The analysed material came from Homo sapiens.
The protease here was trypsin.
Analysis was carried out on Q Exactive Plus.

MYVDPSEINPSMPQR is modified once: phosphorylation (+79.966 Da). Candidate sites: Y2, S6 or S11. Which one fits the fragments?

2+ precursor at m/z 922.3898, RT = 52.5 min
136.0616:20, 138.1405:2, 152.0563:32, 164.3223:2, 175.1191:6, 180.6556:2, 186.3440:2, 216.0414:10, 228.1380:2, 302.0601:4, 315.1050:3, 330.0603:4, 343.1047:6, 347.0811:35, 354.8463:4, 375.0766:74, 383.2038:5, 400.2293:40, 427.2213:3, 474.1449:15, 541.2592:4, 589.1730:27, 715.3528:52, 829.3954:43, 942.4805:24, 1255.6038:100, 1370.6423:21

The evidence from b(2)+ at 375.0766, b(4)+ at 589.1730 and y(11)+ at 1255.6038 fits Y2 and not S6. There is a fit between b(2)+ at 375.0766, y(6)+ at 715.3528 and y(11)+ at 1255.6038 and Y2, and none between b(2)+ at 375.0766, y(6)+ at 715.3528 and y(11)+ at 1255.6038 and S11. Answer: Y2 (MY(ph)VDPSEINPSMPQR).

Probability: 99%
Marked peaks: 1255.6038: y(11)+ | 375.0766: b(2)+ | 715.3528: y(6)+ | 829.3954: y(7)+ | 400.2293: y(3)+ | 347.0811: a(2)+ | 589.1730: b(4)+ | 942.4805: y(8)+ | 1370.6423: y(12)+ | 474.1449: b(3)+ | 216.0414: immonium Y(ph) | 175.1191: y(1)+ | 343.1047: int. Y(ph)V | 383.2038: y(3)-NH3+ | 541.2592: int. PSEIN | 427.2213: int. PSEI